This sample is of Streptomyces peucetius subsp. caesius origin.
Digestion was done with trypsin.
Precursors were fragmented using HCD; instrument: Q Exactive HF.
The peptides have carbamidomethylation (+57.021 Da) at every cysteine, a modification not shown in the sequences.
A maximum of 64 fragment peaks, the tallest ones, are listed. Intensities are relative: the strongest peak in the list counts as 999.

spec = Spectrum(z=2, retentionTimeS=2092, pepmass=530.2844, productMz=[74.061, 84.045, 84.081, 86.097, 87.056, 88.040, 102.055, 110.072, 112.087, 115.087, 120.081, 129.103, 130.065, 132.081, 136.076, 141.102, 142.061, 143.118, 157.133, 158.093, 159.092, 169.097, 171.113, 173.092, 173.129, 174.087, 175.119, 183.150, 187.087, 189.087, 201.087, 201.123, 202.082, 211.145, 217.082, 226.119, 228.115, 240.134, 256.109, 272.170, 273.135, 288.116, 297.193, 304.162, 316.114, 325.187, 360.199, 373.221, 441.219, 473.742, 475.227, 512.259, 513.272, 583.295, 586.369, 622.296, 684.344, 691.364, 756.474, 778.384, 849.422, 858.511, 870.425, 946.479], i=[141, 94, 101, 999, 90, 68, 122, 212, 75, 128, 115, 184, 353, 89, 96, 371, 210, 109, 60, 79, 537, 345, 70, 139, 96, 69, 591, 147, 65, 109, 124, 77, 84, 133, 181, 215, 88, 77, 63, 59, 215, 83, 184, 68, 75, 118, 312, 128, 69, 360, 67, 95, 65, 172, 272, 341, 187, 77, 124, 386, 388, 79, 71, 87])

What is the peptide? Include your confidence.
IPAGVFDGQR (secure, 99%)

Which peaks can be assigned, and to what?
175.119 y1 | 360.199 y3 | 475.227 y4 | 622.296 y5 | 778.384 y7 | 849.422 y8 | 946.479 y9 | 473.742 y9^2 | 211.145 b2 | 158.093 y1-17 | 183.150 a2 | 226.119 int(PAG) | 325.187 int(PAGV) | 84.045 Q-17 immonium | 86.097 L/I immonium | 88.040 D immonium | 112.087 R-17 immonium | 120.081 F immonium

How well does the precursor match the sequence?
+3.2 ppm, based on a calculated m/z of 530.2827.

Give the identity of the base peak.
The identity of the m/z 86.097 peak is L/I immonium: the immonium ion of leucine or isoleucine.

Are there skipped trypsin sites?
None were missed.

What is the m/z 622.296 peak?
mz=622.296; ion=y5; description=the last 5 residues (FDGQR), charge 1+